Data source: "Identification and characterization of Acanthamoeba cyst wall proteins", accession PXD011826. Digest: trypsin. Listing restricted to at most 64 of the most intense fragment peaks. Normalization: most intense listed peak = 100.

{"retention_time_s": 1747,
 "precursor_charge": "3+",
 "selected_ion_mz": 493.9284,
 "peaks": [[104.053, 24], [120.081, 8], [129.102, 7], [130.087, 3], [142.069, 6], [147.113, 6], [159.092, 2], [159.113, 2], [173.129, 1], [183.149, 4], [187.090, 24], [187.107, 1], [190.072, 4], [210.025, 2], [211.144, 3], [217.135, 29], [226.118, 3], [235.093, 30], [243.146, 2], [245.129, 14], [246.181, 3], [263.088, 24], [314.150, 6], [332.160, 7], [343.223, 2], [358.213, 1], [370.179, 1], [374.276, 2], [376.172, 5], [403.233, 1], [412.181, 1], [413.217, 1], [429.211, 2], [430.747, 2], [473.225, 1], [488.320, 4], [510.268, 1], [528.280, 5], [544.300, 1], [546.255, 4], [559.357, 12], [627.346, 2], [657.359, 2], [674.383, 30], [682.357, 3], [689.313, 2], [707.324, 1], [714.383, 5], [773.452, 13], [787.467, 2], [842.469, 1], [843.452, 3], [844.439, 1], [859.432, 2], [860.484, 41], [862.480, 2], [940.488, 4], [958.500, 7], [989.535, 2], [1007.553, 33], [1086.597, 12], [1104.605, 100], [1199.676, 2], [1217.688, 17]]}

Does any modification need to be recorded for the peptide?
No.

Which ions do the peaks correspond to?
1104.61: y10
860.48: y8
1007.55: y9
674.38: y6
235.09: a2
217.14: PF-CO internal
263.09: b2
104.05: imm. M
1217.69: y11
245.13: PF internal
773.45: y7
1086.60: y10-H2O
559.36: y5
120.08: imm. F
332.16: PFS internal
129.10: y1-H2O
314.15: PFS-H2O internal
147.11: y1
376.17: b3
183.15: LP-CO internal
546.26: PFSVD internal
488.32: y4
211.14: LP internal
246.18: y2
130.09: y1-NH3
843.45: y8-NH3
243.15: NK internal
989.54: y9-H2O
374.28: y3
657.36: y6-NH3
429.21: DANK internal
689.31: b6-H2O
159.11: SV-CO internal
430.75: y8^2
1199.68: y11-H2O
473.23: b4
707.32: b6
842.47: y8-H2O
358.21: LPF internal
187.11: SV internal

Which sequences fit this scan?
MMLPFSVDANKVK
Confidence in the match: firm, 99%
Alternatives: nothing close

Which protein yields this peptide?
Hsp20/alpha crystallin superfamily protein (ACA1_209250, L8GZP5), residues 337 to 349.

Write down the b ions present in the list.
b2, b3, b4 and b6.

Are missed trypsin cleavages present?
1: after K11.

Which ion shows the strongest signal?
The signal at m/z 1104.605 corresponds to y10, namely the last 10 residues (PFSVDANKVK), charge 1+.